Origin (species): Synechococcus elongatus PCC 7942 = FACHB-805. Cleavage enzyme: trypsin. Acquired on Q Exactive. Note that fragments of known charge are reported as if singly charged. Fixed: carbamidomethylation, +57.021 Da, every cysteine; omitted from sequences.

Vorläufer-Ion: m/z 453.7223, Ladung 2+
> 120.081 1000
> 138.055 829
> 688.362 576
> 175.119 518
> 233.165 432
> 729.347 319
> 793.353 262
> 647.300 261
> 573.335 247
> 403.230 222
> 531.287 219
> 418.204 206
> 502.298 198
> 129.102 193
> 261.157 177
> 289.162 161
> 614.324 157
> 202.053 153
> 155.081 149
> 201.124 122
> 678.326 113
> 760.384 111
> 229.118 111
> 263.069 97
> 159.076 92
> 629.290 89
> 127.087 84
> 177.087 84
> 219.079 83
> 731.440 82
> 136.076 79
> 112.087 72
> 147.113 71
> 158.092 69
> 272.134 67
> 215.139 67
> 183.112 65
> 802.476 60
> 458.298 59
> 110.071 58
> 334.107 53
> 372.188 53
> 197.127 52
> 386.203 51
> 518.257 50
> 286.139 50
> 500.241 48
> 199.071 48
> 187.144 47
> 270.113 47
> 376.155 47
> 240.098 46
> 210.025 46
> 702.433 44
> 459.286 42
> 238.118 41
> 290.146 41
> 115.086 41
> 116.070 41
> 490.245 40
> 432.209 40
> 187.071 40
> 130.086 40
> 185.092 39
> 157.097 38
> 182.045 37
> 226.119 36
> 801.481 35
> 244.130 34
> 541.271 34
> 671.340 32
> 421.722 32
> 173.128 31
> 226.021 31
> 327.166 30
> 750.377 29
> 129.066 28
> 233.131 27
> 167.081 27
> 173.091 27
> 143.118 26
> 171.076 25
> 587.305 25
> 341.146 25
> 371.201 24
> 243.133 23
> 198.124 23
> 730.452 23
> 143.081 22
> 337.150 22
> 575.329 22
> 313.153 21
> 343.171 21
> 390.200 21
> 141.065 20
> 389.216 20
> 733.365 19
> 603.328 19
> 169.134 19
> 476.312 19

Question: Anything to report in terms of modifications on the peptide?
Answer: Yes, the peptide has oxidation on M3.

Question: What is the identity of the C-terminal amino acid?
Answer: R, that is, arginine.

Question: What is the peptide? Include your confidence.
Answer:
- IDM(+15.99)IENR (99%)

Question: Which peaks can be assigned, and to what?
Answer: imm(R-NH3) at 112.087, y1-NH3 at 158.092, y1 at 175.119, a2 at 201.124, b2 at 229.118, y2-NH3 at 272.134, y2 at 289.162, b3 at 376.155, y3 at 418.204, prec-CH4SO++ at 421.722, y4 at 531.287, y5-CH4SO at 614.324, y5 at 678.326, y6-CH4SO at 729.347, y6 at 793.353

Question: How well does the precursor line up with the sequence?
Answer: Using the theoretical m/z of 453.7211, one obtains an error of +2.6 ppm.

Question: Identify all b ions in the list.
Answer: b2 and b3.